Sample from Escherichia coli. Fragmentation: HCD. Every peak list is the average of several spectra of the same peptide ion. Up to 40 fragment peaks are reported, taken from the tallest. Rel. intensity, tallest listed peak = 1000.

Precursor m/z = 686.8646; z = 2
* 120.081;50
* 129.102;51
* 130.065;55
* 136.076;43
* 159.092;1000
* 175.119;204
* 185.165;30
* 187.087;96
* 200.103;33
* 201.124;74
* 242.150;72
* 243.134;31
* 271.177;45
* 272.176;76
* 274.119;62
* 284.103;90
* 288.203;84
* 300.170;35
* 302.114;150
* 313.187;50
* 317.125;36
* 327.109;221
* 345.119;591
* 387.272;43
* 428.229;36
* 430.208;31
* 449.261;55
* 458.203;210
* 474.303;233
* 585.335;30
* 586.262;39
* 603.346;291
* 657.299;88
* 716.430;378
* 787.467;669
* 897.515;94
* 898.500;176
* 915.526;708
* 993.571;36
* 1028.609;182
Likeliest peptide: (carb)-DWLQAIESVIR, probability 99%
Explained intensity: 89%; Taxon: Escherichia coli; Order not fixed by the main ion series: D1-W2
Identified fragments:
y1	175.119
y2	288.203
y3	387.272
y4	474.303
y5	603.346
y6	716.430
y7	787.467
y8	915.526
y9	1028.609
b2	345.119
b3	458.203
b4	586.262
b5	657.299
y2-NH3	271.177
y5-H2O	585.335
y8-H2O	897.515
y8-NH3	898.500
y8-H2O++	449.261
b2-H2O	327.109
a2	317.125
a3	430.208
int(QA)	200.103
int(LQ)	242.150
int(IE)	243.134
int(WL-CO)	272.176
int(WL)	300.170
int(LQA)	313.187
int(WLQ)	428.229
imm W	159.092